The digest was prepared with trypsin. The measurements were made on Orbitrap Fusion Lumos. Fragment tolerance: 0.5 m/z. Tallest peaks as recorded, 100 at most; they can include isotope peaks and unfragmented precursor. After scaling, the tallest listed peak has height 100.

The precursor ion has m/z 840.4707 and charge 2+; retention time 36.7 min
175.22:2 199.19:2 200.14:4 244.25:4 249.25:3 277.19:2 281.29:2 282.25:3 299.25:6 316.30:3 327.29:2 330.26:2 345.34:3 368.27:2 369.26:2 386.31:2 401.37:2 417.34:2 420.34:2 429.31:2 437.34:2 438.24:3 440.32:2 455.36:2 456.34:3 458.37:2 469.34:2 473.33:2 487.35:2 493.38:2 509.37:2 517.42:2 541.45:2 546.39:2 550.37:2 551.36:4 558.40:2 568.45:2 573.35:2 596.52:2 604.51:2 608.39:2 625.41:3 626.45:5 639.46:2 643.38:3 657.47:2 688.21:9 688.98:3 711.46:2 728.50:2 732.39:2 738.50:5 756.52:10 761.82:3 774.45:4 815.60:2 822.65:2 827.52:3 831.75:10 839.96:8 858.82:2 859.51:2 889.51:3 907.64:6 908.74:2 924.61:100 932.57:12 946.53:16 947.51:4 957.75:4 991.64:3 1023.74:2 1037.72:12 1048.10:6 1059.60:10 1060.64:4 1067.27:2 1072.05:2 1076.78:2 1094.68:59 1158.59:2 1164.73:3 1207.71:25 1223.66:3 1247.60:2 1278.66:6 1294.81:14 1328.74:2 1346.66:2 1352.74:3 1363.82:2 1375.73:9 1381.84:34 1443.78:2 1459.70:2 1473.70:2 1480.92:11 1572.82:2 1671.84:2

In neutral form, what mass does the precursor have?
Computed: 1678.927 Da. Method: (m/z − 1.00728) × 2.

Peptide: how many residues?
Residues: 16.

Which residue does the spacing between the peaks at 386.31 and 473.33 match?
Gap: 87.02 | Match: serine (S) | Residue mass: 87.03

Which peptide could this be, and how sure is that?
QAVSSLGLPAPIELER 99%

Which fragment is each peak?
175.22: y1; 417.34: y3; 546.39: y4; 827.52: y7; 924.61: y8; 1037.72: y9; 1094.68: y10; 1207.71: y11; 1294.81: y12; 1381.84: y13; 1480.92: y14; 200.14: b2; 299.25: b3; 386.31: b4; 473.33: b5; 643.38: b7; 282.25: b3-NH3; 368.27: b4-H2O; 369.26: b4-NH3; 455.36: b5-H2O; 456.34: b5-NH3; 568.45: b6-H2O; 625.41: b7-H2O; 626.45: b7-NH3; 728.50: a8; 756.52: y6 or b8; 831.75: precursor-H2O++

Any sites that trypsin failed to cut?
Missed sites: 0.

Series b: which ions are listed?
b2, b3, b4, b5 and b7.

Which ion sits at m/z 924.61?
Peak m/z 924.61 -> y8: the last 8 residues (PAPIELER), charge 1+.